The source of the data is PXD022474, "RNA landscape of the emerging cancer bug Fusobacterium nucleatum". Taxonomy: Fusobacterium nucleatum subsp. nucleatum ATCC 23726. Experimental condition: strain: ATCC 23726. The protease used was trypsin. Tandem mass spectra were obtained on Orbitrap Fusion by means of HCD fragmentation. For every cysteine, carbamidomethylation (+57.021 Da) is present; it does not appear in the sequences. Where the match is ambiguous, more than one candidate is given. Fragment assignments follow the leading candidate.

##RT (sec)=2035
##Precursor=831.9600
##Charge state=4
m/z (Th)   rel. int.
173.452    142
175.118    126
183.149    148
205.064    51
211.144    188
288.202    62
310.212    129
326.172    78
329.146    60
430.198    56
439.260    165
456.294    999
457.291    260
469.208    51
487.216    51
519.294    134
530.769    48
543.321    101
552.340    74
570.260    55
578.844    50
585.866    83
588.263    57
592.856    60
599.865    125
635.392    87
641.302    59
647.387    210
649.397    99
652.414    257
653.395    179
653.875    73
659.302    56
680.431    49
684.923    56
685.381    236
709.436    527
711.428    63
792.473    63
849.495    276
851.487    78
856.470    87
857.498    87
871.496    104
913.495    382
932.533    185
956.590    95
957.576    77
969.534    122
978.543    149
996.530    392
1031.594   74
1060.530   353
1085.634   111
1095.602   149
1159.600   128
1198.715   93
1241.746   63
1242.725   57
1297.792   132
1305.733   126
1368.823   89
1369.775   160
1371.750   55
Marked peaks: y1 +R (175.118); y2 +I (288.202); y4 +PA (456.294); y6 +PV (652.414); y7 +G (709.436); y8 +M[+15.9949] (856.470); y9 +G (913.495); y10 +M[+15.9949] (1060.530); y10^2+ (530.769); y11 +V (1159.600); b4 (519.294); b5 +K (647.387); b8 +PLV (956.590); b9 +E (1085.634); b9^2+ (543.321); b10 +I (1198.715); b10^2+ (599.865); b11 +V (1297.792); b11^2+ (649.397); b12 +A (1368.823); b12^2+ (684.923); b17^2+ (871.496); b19^2+ +VD (978.543); y4-17 (439.260); y6-17 (635.392); y8-64 (792.473); y9-64 (849.495); y10-64 (996.530); y11-64 (1095.602); y13-64 (1305.733); b19-18^2+ (969.534); internal PL-28 (183.149); internal M[+15.9949]G (205.064); internal PL (211.144); internal PLV (310.212); internal DPL (326.172); internal GGVD (329.146); internal PLVEI (552.340)
Rank 1: KYNLKPLVEIVATGTGGVDPLVM[+15.9949]GM[+15.9949]GPVPAIR, probability 99%
PTMs: oxidation on M23 and oxidation on M25
Mass error: +3.7 ppm
Intensity explained: 73%
Cleavages seen: 18 of 31
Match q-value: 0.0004
Protein match: Acetyl-CoA C-acetyltransferase (atoB, D5RE94)
Organism: Fusobacterium nucleatum
Neutral mass: 3323.811 Da
Stretches of unproven order: K1-L4, P6-V8, T13-G17, V18-D19, P20-L21, P27-V28, P29-A30